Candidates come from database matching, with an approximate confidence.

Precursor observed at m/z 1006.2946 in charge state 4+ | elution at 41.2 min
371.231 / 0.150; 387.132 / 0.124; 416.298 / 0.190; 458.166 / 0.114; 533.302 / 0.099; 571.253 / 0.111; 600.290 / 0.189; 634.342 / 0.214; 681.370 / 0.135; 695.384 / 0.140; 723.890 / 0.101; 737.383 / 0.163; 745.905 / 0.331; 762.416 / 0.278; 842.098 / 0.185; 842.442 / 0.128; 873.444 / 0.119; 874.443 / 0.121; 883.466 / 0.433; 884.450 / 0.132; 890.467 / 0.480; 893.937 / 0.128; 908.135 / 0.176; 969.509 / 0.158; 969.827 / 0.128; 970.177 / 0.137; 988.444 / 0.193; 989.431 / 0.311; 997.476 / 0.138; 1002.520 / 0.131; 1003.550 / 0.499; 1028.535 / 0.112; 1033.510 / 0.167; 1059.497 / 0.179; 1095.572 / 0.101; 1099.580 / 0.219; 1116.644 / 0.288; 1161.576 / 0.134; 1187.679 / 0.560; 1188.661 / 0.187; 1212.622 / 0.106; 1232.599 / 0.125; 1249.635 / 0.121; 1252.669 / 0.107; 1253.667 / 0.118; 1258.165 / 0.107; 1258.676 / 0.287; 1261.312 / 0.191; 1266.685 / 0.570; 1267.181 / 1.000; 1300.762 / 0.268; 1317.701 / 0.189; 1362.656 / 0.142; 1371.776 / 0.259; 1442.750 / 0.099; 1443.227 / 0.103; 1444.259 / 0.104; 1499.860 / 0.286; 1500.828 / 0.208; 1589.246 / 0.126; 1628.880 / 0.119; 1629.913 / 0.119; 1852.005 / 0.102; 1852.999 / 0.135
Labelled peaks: 533.302 is y5 | 634.342 is y6 | 762.416 is y7 | 890.467 is y8 | 1003.550 is y9 | 1116.644 is y10 | 1187.679 is y11 | 1300.762 is y12 | 1371.776 is y13 | 1499.860 is y14 | 1852.005 is y17 | 1266.685 is y23²⁺ | 1442.750 is y26²⁺ | 371.231 is b3 | 600.290 is b5 | 1252.669 is b11 | 695.384 is b12²⁺ | 745.905 is b13²⁺ | 884.450 is b23³⁺ | 908.135 is b24³⁺ | 969.509 is b26³⁺ | 873.444 is y8-NH3 | 1095.572 is y20-NH3²⁺ | 1258.165 is y23-NH3²⁺ | 737.383 is b13-NH3²⁺ | 842.442 is b15-NH3²⁺ | 874.443 is y8-NH3 M+1 | 1253.667 is b11 M+1 | 1258.676 is y23-NH3²⁺ M+1 | 1267.181 is y23²⁺ M+1 | 1852.999 is y17 M+1
Rank 1: LKENDQILAINHTPLDQNISHQQAIALLQQTTGSLR
Assignment confidence: highly likely, 90%
Other possibilities: nothing close
Modifications: none
Formula: C173H289N53O57
Error: +3.7 ppm
Explained intensity: 60%
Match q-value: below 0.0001
Organism: Homo sapiens
Measured neutral mass: 4021.149 Da

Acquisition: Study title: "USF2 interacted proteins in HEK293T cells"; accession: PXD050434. Source species: Homo sapiens. The sample: strain: HEK293T; material: cells; genotype: overexpression of GFP-USF2; treatment: GFP-Trap pull-down (bait GFP-USF2); extract: GFP-Trap eluate. Digestion of the proteins employed trypsin. MS/MS on Orbitrap Exploris 240, fragmentation by HCD.